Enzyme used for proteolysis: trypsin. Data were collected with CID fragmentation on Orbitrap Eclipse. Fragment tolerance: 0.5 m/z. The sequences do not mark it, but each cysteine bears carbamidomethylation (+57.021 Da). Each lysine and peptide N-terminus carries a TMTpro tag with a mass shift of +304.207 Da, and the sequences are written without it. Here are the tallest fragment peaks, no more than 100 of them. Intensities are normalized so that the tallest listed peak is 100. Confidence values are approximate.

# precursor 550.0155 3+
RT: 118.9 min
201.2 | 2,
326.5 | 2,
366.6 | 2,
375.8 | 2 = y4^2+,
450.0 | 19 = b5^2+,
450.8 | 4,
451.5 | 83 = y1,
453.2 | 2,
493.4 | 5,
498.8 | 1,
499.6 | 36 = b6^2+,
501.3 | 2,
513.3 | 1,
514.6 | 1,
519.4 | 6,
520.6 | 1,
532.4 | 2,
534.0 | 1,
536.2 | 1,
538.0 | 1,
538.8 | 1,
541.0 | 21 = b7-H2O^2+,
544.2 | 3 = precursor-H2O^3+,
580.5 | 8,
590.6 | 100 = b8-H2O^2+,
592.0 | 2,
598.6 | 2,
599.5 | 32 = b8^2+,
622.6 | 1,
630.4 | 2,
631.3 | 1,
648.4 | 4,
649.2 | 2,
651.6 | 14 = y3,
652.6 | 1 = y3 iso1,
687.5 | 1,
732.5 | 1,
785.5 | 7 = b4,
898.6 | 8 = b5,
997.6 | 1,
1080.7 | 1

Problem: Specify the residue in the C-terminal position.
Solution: Lysine (K).

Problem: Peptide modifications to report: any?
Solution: None to report.

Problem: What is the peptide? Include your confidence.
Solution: GLFYLVTVK 99%

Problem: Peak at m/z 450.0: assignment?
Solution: m/z 450.0 is assigned as b5^2+, that is, the first 5 residues (GLFYL), charge 2+.

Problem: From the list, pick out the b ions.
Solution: b4, b5, b6 and b8.